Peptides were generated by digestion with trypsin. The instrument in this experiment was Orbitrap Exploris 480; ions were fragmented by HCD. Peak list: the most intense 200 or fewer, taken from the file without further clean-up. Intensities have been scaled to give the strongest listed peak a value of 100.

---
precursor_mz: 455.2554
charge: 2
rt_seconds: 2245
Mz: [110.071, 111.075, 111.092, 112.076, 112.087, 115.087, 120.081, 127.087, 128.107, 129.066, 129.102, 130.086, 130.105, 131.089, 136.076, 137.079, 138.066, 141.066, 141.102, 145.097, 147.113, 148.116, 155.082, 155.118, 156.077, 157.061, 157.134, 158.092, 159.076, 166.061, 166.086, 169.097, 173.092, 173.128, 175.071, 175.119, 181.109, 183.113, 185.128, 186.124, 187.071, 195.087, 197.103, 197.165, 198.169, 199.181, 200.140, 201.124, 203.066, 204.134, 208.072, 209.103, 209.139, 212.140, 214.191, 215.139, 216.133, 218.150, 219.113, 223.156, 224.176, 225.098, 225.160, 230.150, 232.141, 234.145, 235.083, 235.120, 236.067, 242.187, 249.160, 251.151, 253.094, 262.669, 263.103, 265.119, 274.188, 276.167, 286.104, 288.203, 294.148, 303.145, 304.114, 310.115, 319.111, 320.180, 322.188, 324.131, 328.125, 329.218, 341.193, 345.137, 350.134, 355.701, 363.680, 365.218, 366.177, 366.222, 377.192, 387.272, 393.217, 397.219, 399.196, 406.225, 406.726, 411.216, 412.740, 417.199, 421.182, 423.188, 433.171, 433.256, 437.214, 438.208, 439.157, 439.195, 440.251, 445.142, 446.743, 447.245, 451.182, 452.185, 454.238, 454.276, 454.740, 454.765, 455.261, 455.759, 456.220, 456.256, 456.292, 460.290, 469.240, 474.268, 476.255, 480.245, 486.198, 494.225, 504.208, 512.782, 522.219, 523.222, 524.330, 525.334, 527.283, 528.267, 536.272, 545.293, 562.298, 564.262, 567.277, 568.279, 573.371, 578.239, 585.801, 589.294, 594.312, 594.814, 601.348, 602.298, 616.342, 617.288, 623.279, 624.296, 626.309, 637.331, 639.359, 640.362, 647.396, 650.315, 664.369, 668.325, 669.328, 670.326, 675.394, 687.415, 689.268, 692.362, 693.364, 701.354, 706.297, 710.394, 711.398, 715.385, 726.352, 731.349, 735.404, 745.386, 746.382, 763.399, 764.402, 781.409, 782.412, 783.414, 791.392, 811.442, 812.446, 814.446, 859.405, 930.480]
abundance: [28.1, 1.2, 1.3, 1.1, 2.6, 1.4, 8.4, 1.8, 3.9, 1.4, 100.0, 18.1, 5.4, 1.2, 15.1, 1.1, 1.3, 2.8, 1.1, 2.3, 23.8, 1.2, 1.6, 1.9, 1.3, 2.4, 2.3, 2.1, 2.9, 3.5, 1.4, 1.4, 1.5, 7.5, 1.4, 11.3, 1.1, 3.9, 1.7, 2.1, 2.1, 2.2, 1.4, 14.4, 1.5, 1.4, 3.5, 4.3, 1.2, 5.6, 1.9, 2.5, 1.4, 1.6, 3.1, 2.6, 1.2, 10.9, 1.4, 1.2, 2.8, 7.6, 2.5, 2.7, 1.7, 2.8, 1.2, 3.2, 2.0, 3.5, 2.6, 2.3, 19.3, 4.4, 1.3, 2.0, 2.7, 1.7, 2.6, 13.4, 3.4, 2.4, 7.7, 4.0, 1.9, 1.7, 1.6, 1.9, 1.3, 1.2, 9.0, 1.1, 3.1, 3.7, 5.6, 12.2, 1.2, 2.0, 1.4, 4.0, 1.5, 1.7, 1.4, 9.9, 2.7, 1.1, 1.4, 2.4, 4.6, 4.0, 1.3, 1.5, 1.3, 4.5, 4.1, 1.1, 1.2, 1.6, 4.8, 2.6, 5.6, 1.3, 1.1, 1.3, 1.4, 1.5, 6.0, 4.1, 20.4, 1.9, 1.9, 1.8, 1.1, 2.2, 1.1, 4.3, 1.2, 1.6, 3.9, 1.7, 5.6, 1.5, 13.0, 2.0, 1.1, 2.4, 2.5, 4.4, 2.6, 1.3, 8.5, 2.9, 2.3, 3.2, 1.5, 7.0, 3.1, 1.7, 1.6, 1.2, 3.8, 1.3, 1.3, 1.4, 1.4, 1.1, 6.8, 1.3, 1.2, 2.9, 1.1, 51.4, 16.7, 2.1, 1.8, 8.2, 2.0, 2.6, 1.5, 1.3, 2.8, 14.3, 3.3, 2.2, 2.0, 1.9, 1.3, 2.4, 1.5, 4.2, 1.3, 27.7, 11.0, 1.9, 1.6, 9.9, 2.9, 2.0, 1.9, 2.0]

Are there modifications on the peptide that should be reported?
No, nothing to report.

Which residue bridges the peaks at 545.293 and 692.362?
The spacing of 147.069 matches phenylalanine (F), whose residue mass is 147.068.

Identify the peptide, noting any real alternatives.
{"KITSDFAK": "confident"}

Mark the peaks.
129.102: y1-H2O, 668.325: y6, 781.409: y7, 147.113: y1, 130.086: y1-NH3, 669.328: y6 M+1, 365.218: y3, 782.412: y7 M+1, 218.150: y2, 567.277: y5, 120.081: imm F, 304.114: internal TSD, 451.182: internal TSDF, 130.105: y1-H2O M+1, 446.743: precursor-NH3(2+), 545.293: b5, 201.124: y2-NH3, 480.245: y4, 763.399: b7, 200.140: y2-H2O, 242.187: b2, 214.191: a2, 350.134: internal SDF, 568.279: y5 M+1, 650.315: y6-H2O, 224.176: b2-H2O, 692.362: b6, 286.104: internal TSD-H2O, 447.245: precursor-NH3(2+) M+1, 225.160: b2-NH3, 745.386: b7-H2O, 528.267: b5-NH3, 417.199: internal ITSD, 670.326: y6 M+2, 366.222: y3 M+1, 783.414: y7 M+2, 693.364: b6 M+1, 452.185: internal TSDF M+1, 764.402: b7 M+1, 735.404: a7, 131.089: y1-NH3 M+1, 148.116: y1 M+1, 664.369: a6, 527.283: b5-H2O

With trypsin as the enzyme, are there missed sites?
Yes; the enzyme missed 1, after K1.

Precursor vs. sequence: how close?
m/z (calc) = 455.2556; error = -0.5 ppm.

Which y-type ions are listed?
y1, y2, y3, y4, y5, y6 and y7.

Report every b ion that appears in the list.
b2, b5, b6 and b7.